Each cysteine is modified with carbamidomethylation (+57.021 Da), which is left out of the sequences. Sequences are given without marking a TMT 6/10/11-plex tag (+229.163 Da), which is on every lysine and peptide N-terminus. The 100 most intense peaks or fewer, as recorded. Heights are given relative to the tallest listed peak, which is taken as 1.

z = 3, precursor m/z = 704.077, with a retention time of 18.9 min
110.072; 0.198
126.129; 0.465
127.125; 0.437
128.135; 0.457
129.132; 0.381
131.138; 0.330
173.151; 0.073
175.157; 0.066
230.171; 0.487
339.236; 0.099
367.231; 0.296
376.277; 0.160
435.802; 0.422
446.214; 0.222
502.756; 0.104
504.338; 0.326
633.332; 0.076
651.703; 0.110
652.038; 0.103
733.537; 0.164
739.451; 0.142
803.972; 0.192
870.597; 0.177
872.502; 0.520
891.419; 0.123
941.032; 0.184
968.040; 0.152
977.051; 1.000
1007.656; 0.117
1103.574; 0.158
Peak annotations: 376.277 y1 | 733.537 y2 | 870.597 y3 | 435.802 y3++ | 1007.656 y4 | 739.451 y8++ | 803.972 y9++ | 872.502 y10++ | 367.231 b1 | 633.332 b3 | 891.419 b5 | 446.214 b5++ | 502.756 b6++ | 1103.574 b7 | 339.236 a1 | 110.072 Imm-H | 230.171 intact tag | 126.129 tag reporter | 127.125 tag reporter | 128.135 tag reporter | 129.132 tag reporter | 131.138 tag reporter
Possible sequences:
1) HHEEEIVHHKK (prob. 99%)
Chemical formula: C86[13C]12H155N24[15N]3O24
Calculated monoisotopic mass: 2109.2052 Da
Protein: ATPase inhibitor, mitochondrial (ATP5IF1, Q9UII2)
Location: 73-83
Species: Homo sapiens
Neutral mass: 2109.209 Da

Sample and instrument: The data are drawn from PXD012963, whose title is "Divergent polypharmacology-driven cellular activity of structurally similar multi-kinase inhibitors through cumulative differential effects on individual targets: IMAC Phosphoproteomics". The sample was sourced from Homo sapiens. Sample details: strain: NCI-H1155; material: cells; health: lung cancer cell line; dose: 1 µM; time: 3 h; extract: IMAC phosphopeptide enrichment; tmt channels: DMSO vehicle, foretinib, cabozantinib (duplicates each). Enzyme: trypsin. These spectra were measured on Q Exactive.